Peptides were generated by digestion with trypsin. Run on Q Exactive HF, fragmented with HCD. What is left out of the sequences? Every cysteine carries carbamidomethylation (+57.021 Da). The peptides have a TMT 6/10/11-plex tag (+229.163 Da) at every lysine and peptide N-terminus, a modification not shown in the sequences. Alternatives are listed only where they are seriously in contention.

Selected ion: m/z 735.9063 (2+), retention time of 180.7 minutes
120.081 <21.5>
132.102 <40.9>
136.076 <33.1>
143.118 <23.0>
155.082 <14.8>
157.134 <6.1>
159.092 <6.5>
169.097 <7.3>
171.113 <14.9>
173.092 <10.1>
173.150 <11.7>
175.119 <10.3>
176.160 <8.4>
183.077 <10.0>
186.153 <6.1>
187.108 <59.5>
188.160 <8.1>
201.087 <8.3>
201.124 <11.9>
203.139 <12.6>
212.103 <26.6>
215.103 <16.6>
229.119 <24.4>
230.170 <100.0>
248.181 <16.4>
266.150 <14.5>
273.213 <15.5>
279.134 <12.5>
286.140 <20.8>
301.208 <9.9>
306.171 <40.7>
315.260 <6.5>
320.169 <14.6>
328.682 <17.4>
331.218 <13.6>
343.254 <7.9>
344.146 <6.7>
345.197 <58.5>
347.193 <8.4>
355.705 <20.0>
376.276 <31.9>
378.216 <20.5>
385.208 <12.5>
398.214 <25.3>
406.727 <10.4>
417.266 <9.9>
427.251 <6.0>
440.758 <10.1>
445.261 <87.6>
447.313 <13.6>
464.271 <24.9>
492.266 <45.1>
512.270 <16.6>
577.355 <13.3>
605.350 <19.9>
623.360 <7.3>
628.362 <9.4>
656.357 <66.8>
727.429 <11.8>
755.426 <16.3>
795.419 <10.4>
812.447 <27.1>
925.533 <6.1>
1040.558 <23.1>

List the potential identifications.
1) TNPNVGLDVEAL [firm]

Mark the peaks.
230.170 is cleaved tag; 445.261 is b2+; 656.357 is b4+; 132.102 is y1+; 812.447 is b6+; 1040.558 is b8+; 286.140 is internal GLD; 755.426 is b5+; 331.218 is b1+; 203.139 is y2+; 385.208 is internal VGLD; 727.429 is a5+; 795.419 is b6-NH3+; 417.266 is a2+; 628.362 is a4+; 344.146 is internal DVE; 925.533 is b7+; 427.251 is b2-H2O+

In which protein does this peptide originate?
Photosystem II extrinsic protein V (psbV, Q4G368), residues 75 to 86.

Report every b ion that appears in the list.
b1, b2, b4, b5, b6, b7 and b8.

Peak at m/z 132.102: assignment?
That peak, m/z 132.102, is y1+: the last residue (L), charge 1+.